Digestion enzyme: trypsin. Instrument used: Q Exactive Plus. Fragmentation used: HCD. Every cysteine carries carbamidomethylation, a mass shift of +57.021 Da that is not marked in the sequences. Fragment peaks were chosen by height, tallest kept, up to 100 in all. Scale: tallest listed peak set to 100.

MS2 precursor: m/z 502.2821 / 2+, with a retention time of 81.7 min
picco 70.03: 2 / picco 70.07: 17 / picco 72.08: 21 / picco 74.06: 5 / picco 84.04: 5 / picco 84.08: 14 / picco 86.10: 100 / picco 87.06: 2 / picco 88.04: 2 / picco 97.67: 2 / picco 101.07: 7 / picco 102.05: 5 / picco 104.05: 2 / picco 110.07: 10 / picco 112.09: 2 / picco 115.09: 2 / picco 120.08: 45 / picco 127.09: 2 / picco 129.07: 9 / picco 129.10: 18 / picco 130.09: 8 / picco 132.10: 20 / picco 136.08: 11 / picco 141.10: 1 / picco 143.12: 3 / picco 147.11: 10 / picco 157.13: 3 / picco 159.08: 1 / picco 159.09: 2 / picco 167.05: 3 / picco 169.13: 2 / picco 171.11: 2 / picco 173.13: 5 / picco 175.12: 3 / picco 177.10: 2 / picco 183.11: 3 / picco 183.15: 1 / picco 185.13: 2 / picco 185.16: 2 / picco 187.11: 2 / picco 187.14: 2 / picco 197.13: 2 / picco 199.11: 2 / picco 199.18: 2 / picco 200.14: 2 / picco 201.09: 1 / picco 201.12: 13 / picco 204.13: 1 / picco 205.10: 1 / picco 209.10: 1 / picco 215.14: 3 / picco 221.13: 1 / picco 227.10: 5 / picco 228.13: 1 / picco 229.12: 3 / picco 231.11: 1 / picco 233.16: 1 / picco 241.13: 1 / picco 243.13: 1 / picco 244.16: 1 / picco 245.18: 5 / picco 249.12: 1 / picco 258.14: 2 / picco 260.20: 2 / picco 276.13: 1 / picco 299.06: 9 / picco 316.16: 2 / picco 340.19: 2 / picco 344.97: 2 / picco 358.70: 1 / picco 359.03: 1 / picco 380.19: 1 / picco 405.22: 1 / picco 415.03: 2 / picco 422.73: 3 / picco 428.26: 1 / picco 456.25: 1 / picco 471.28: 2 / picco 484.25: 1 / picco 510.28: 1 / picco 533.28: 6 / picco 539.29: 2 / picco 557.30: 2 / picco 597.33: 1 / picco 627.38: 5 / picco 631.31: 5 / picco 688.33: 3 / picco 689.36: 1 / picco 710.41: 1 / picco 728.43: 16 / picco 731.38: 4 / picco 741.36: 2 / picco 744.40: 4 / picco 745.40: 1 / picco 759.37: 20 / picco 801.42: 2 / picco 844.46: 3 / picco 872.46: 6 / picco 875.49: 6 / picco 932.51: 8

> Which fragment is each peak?
imm. P 70.07, imm. T 74.06, imm. E-H2O 84.04, imm. L/I 86.10, a2 101.07, imm. E 102.05, imm. R-NH3 112.09, imm. F 120.08, b2 129.07, y1 132.10, internal-GF-CO 177.10, internal-PE-CO 199.11, internal-GF 205.10, internal-EL-CO 215.14, internal-FT-CO 221.13, internal-PE 227.10, internal-FT-H2O 231.11, internal-EL 243.13, y2 245.18, internal-FT 249.12, internal-PEL 340.19, b7++ 380.19, internal-FTR 405.22, y4 471.28, internal-TRPE 484.25, b5 533.28, y5 627.38, y6-H2O 710.41, y6 728.43, a7 731.38, b7-H2O 741.36, b7 759.37, a8 844.46, b8 872.46, y7 875.49, y8 932.51

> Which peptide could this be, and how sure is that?
AGFTRPELL
Reliability: 99%